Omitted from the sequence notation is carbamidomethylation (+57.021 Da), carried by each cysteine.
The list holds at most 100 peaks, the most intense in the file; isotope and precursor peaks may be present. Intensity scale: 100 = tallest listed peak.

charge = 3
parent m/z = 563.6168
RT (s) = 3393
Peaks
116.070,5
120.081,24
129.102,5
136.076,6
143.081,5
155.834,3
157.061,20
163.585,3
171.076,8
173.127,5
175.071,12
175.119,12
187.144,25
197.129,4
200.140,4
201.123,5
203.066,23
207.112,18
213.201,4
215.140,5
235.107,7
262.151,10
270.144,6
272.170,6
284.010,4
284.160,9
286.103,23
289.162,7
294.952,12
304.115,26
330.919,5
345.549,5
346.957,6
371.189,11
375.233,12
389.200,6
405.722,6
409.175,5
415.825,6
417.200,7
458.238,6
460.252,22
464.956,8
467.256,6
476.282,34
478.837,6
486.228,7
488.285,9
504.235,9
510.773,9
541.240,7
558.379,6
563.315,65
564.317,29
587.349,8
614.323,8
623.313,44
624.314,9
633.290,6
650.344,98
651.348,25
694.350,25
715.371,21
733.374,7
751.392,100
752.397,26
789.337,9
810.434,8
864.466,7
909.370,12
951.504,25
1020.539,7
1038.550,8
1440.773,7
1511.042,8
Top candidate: SDTLSFSSLTSSTLSR
ID confidence: very strong
Mass error: +1.2 ppm
Intensity explained: 56%
Source protein: pre-mRNA splicing regulator USH1G (USH1G, Q495M9)
Protein positions: 173-188
Organism: Homo sapiens
Observed mass: 1687.829 Da
Residues whose order the peaks leave open: S1-D2
Labelled peaks: 120.081 (imm. F) | 173.127 (int(LS-CO)) | 175.071 (a(2)) | 175.119 (y(1)) | 187.144 (int(TL-CO)) | 197.129 (int(TL-H2O)) | 201.123 (int(LS)) | 203.066 (b(2)) | 207.112 (int(SF-CO)) | 215.140 (int(TL)) | 235.107 (int(SF)) | 262.151 (y(2)) | 286.103 (b(3)-H2O) | 304.115 (b(3)) | 375.233 (y(3)) | 389.200 (a(4)) | 417.200 (b(4)) | 467.256 (y(9)-H2O^2+) | 476.282 (y(4)) | 486.228 (b(5)-H2O) | 504.235 (b(5)) | 510.773 (y(10)-H2O^2+) | 633.290 (b(6)-H2O) | 650.344 (y(6)) | 651.348 (y(6) M+1) | 733.374 (y(7)-H2O) | 751.392 (y(7)) | 752.397 (y(7) M+1) | 864.466 (y(8)) | 951.504 (y(9)) | 1020.539 (y(10)-H2O) | 1038.550 (y(10))

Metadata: Sample organism: Homo sapiens. The peptides come from proteins digested with trypsin. Which fragmentation method? HCD.